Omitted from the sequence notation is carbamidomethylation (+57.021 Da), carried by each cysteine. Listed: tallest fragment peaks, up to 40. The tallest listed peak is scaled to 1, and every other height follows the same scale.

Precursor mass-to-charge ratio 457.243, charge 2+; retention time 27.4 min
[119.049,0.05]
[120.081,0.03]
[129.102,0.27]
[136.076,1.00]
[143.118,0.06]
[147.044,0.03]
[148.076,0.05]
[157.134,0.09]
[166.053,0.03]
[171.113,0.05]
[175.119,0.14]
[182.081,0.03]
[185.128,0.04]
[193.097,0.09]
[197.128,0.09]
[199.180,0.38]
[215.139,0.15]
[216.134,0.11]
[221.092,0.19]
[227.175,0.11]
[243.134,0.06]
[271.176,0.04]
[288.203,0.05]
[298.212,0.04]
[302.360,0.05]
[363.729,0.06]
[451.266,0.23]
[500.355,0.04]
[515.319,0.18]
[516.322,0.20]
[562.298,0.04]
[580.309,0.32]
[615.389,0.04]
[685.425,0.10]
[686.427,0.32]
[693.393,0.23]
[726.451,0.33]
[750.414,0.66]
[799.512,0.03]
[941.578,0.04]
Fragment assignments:
* 175.119 = y1
* 288.203 = y2
* 451.266 = y3
* 580.309 = y4
* 693.393 = y5
* 750.414 = y6
* 221.092 = b2
* 271.176 = y2-NH3
* 562.298 = y4-H2O
* 193.097 = a2
* 143.118 = int. GL-CO
* 171.113 = int. GL
* 215.139 = int. LE-CO
* 243.134 = int. LE
* 136.076 = immonium Y
Best candidate: YGLEYLR (99%)
Chemical formula: C43H64N10O12; Matched intensity: 55%; Backbone bonds with an ion: 6 of 6; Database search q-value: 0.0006; Protein match: Probable potassium transport system protein Kup 1 (kup1, Q5ZW98); Residues: 436-442; Residues whose order the peaks leave open: none

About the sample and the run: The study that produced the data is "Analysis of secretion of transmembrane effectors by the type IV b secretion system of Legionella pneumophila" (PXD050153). The analysed material came from Legionella pneumophila. Digestion was done with trypsin. Fragmentation by HCD; spectra measured on Q Exactive.